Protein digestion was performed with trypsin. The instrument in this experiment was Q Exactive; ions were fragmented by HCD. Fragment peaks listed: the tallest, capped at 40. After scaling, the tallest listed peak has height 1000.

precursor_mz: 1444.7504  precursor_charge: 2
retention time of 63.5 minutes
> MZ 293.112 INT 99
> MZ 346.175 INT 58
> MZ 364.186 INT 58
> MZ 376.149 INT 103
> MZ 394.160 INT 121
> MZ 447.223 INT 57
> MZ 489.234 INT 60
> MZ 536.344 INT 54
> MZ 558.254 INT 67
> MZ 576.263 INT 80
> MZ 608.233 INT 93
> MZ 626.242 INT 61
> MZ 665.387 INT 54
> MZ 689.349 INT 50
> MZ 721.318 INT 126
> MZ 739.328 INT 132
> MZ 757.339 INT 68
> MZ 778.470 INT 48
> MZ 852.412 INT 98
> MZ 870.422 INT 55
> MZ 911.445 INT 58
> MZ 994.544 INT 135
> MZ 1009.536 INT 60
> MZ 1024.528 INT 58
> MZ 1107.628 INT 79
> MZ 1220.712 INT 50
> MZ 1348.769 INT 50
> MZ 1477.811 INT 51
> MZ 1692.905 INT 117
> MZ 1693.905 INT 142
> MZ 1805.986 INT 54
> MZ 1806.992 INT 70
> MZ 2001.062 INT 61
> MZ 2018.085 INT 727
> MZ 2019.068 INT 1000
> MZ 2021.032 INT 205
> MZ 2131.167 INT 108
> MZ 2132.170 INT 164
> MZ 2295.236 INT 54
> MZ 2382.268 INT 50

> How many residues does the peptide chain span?
Peptide length = 24 residues.

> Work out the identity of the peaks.
536.344 y4 | 665.387 y5 | 778.470 y6 | 994.544 y8 | 1107.628 y9 | 1220.712 y10 | 1348.769 y11 | 1477.811 y12 | 2019.068 y17 | 293.112 b2 | 394.160 b3 | 757.339 b6 | 870.422 b7 | 376.149 b3-H2O | 489.234 b4-H2O | 576.263 b5-H2O | 739.328 b6-H2O | 852.412 b7-H2O | 346.175 internal LSY-H2O | 364.186 internal LSY

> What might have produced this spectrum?
YETLSYLPDLSEEQLLSEIEYLLK - 0.90

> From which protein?
Ribulose bisphosphate carboxylase small subunit, chloroplastic (LOC107771723, Q84QE5, Nicotiana tabacum), residues 69 to 92.

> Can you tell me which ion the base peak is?
You are looking at y17 at m/z 2019.068, which corresponds to the last 17 residues (PDLSEEQLLSEIEYLLK), charge 1+.

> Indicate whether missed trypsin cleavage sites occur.
No site was missed.

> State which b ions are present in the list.
b2, b3, b6 and b7.